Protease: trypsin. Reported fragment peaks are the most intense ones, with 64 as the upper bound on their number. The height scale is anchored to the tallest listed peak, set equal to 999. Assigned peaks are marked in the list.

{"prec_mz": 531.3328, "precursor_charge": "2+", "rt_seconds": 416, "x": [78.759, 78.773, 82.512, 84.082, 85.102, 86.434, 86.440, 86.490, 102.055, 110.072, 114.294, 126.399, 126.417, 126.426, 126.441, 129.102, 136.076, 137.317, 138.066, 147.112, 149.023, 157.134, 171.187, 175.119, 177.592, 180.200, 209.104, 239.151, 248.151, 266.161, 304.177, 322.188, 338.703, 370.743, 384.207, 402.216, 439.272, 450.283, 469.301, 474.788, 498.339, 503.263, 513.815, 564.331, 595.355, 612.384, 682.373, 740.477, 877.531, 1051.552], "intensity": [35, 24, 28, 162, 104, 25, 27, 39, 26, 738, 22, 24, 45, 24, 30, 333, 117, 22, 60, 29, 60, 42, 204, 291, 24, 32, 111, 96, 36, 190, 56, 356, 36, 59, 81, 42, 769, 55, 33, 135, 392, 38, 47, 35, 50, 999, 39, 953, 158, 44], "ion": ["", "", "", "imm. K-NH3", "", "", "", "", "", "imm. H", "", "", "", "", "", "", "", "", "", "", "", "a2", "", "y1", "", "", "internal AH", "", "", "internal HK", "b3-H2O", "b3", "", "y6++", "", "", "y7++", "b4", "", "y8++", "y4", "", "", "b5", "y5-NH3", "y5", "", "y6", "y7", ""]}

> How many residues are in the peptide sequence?
It contains 9 residues.

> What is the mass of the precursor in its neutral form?
It is 1060.651 Da, since (m/z − 1.00728) × 2 gives that value.

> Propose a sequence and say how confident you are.
LAHKNPLIR 99%

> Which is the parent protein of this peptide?
26S proteasome regulatory subunit RPN1 (SMACR_04798, A0A8S9A7L0), residues 478 to 486.

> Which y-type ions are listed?
y1, y4, y5, y6, y7 and y8.